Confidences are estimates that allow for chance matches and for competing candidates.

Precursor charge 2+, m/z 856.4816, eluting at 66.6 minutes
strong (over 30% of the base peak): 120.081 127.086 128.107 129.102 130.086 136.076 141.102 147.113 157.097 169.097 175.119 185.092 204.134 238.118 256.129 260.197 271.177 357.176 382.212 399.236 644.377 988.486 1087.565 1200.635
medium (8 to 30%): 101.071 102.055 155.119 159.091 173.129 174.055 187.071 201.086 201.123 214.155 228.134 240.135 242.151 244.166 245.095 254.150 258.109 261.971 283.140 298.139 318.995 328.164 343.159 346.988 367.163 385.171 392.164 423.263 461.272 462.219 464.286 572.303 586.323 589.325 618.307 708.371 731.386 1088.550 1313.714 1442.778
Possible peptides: {"VK[Carbamyl]QIIVEQLGVDAEK": 0.85}
Formula: C75H130N20O25
Monoisotopic mass: 1710.9516 Da
Cleavages seen: 9 of 14
Order not fixed by the main ion series: V1-K2, E7-Q8, G10-V11, D12-E14
Matched peaks: 101.071 [Imm-Q], 102.055 [Imm-E], 129.102 [y1-H2O], 130.086 [y1-NH3], 147.113 [y1], 254.150 [b2-NH3], 271.177 [b2], 343.159 [internal-GVDA], 357.176 [internal-VEQ], 382.212 [b3-NH3], 399.236 [b3], 462.219 [y4], 618.307 [y6], 731.386 [y7], 988.486 [y9], 1087.565 [y10], 1200.635 [y11], 1313.714 [y12]

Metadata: The sample was prepared from Phaeodactylum tricornutum. Experimental condition: strain: Pt1 CCMP2561; material: cells; time: 7 days. Digestion enzyme: trypsin. Setup: Q Exactive HF, HCD.